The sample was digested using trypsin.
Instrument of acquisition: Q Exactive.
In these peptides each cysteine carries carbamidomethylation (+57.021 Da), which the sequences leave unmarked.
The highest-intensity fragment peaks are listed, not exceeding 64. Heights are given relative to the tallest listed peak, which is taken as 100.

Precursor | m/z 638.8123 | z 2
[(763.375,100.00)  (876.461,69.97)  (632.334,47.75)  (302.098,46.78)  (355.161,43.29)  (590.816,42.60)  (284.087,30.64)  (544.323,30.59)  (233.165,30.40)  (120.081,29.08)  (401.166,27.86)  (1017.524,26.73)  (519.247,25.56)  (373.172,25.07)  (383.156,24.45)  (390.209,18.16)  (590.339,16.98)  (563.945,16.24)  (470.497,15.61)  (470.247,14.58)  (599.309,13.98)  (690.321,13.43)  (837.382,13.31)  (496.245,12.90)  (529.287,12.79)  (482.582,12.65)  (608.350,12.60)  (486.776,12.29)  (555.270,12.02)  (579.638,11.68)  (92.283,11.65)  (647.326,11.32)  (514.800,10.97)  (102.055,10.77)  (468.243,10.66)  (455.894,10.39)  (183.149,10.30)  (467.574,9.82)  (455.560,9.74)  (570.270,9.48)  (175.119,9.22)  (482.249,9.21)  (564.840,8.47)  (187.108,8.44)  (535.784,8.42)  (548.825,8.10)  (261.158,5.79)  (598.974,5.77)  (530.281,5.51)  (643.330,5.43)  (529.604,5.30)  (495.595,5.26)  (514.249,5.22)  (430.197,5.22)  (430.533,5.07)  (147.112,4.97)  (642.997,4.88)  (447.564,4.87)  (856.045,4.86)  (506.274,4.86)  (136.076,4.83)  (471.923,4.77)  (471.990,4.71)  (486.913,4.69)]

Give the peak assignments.
175.119  y1 +R
390.209  y3 +NT
519.247  y4 +E
632.334  y5 +L
763.375  y6 +M
876.461  y7 +I
302.098  b3 +EGD
401.166  b4 +V
514.249  b5 +I
284.087  b3-H2O
383.156  b4-H2O
102.055  a1
373.172  a4

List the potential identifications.
EGDVIMLENTR
Chance of being right: 0.99
Other contenders: none close

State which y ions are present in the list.
y1, y3, y4, y5, y6 and y7.